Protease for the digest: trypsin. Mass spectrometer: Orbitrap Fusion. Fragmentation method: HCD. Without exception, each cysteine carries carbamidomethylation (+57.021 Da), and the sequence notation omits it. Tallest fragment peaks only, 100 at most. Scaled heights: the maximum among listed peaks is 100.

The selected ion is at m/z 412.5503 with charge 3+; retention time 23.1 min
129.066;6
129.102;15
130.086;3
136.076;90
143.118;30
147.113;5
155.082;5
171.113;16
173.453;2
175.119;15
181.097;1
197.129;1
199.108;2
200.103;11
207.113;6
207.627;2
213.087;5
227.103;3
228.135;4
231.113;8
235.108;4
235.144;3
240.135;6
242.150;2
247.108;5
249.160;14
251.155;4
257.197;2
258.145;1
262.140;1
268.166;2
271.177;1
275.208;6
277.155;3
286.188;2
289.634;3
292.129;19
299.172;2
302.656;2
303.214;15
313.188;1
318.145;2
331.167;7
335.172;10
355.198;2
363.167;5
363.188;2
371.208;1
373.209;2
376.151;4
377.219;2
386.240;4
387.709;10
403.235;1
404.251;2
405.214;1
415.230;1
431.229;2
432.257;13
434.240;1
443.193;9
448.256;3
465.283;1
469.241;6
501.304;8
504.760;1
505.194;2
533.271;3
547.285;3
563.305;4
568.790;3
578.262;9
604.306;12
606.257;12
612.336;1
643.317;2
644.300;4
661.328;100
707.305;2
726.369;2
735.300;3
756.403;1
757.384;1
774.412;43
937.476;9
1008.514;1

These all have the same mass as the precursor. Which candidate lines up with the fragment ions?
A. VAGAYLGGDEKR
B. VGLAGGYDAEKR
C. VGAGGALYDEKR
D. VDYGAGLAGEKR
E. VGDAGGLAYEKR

A (VAGAYLGGDEKR).

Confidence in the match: 0.99
Fragment ions: 129.066 internal-AG | 136.076 immonium Y | 143.118 a2 | 171.113 b2 | 175.119 y1 | 200.103 internal-AGA | 207.113 internal-AY-CO | 207.627 y3-H2O++ | 228.135 b3 | 235.108 internal-AY | 240.135 internal-EK-H2O | 249.160 internal-YL-CO | 258.145 internal-EK | 271.177 a4 | 277.155 internal-YL | 286.188 y2-NH3 | 292.129 internal-GAY | 299.172 b4 | 302.656 y5++ | 303.214 y2 | 331.167 y6++ | 363.167 internal-AGAY | 387.709 y7++ | 405.214 internal-GAYL | 415.230 y3-NH3 | 432.257 y3 | 469.241 y8++ | 504.760 y9++ | 533.271 y10++ | 547.285 y4 | 568.790 y11++ | 604.306 y5 | 643.317 y6-H2O | 644.300 y6-NH3 | 661.328 y6 | 756.403 y7-H2O | 757.384 y7-NH3 | 774.412 y7 | 937.476 y8 | 1008.514 y9